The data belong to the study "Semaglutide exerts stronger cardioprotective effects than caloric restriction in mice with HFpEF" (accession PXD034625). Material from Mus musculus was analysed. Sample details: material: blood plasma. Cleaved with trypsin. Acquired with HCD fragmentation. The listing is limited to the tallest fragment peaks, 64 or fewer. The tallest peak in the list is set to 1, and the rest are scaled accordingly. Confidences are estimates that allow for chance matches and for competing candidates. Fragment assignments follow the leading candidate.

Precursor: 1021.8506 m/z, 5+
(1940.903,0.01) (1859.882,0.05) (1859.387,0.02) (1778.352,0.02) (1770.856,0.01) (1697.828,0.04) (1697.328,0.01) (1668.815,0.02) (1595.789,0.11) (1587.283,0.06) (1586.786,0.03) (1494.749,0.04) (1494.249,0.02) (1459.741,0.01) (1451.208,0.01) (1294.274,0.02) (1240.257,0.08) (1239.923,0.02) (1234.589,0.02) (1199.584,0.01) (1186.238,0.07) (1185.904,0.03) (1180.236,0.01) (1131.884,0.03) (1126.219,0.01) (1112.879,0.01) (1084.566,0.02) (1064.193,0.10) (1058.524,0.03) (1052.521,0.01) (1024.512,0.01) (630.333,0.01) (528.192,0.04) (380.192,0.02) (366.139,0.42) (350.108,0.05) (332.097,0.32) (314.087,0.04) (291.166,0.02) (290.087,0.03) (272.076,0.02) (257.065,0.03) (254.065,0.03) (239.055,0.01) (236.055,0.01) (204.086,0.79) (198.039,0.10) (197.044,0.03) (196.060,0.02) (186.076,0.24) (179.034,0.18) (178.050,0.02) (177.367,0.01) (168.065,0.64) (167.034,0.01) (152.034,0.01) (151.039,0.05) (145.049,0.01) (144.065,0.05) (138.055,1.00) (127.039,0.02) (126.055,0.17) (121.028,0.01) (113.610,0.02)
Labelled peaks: 138.055 = HexNAc fragment oxonium; 144.065 = HexNAc fragment oxonium; 168.065 = HexNAc-2H2O oxonium; 186.076 = HexNAc-H2O oxonium; 204.086 = HexNAc oxonium; 291.166 = y3; 366.139 = HexHexNAc oxonium; 380.192 = b3; 528.192 = Hex2HexNAc oxonium; 630.333 = b5; 1064.193 = Y1 3+; 1084.566 = y9; 1112.879 = Y1+Fuc 3+; 1131.884 = Y2 3+; 1185.904 = Y3 3+; 1186.238 = Y3 3+ M+1; 1199.584 = y10; 1239.923 = Y4 3+; 1240.257 = Y4 3+ M+1; 1459.741 = y12; 1494.249 = Y0 2+; 1494.749 = Y0 2+ M+1; 1595.789 = Y1 2+; 1668.815 = Y1+Fuc 2+; 1697.328 = Y2 2+; 1697.828 = Y2 2+ M+1; 1778.352 = Y3 2+; 1859.387 = Y4 2+; 1859.882 = Y4 2+ M+1
Suggested sequence: ELHHLQEQNVSNVFLDKEEFFIGSK carrying about 2118 Da of N-glycan of unsettled composition (confidence 90%)
Neutral mass: 5104.217 Da